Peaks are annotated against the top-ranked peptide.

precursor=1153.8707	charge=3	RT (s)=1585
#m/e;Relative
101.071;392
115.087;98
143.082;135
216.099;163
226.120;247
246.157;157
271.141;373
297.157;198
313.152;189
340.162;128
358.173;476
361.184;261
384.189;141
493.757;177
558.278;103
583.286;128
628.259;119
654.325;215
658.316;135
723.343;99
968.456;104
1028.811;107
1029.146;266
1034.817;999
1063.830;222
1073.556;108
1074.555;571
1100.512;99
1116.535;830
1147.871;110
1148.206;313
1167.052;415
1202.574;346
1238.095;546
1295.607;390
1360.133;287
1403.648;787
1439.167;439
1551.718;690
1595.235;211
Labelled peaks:
m/z 246.157: y2 +RA
m/z 361.184: y3 +D
m/z 493.757: y8^2
m/z 558.278: y9^2 +E
m/z 658.316: y11^2 +AE
m/z 1116.535: y19^2
m/z 1167.052: y20^2 +T
m/z 1202.574: y21^2 +A
m/z 1238.095: y22^2 +A
m/z 1295.607: y23^2 +D
m/z 1360.133: y24^2 +E
m/z 1403.648: y25^2 +S
m/z 1439.167: y26^2 +A
m/z 1551.718: y28^2 +PQ
m/z 1595.235: y29^2 +S
m/z 1063.830: y29^3
m/z 143.082: b2 +AA
m/z 271.141: b3 +Q
m/z 358.173: b4 +S
m/z 583.286: b6 +PQ
m/z 654.325: b7 +A
m/z 340.162: b4-18
m/z 723.343: b8-18
m/z 115.087: a2
m/z 1147.871: precursor-18^3
m/z 1148.206: precursor-17^3
m/z 216.099: internal-QS
m/z 226.120: internal-PQ
m/z 297.157: internal-PQA
m/z 313.152: internal-QSP
m/z 384.189: internal-AQSP
m/z 628.259: internal-PQASED
m/z 101.071: imm Q
Assignment: AAQSPQASEDAATPAEEFTLEAEEPEKRDDRA (confident)
Elemental formula: C143H223N41O59; Theoretical neutral mass: 3458.5710 Da; Error: +5.6 ppm; Cleavages seen: 16 of 31; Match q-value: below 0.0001; Protein's organism: Nitratidesulfovibrio vulgaris; Neutral mass: 3458.590 Da

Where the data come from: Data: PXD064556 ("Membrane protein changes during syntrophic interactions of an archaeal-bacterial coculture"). Species listed for the study: Nitratidesulfovibrio vulgaris str. Hildenborough and Methanococcus maripaludis S2. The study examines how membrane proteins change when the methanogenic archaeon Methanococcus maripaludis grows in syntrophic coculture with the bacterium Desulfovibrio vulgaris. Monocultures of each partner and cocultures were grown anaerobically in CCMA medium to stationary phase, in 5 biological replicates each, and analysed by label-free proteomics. The sample: material: whole cells; medium: CCMA medium, anaerobic, 37 °C; time: stationary phase. Digest: trypsin. Acquired on Orbitrap Exploris 480 with HCD.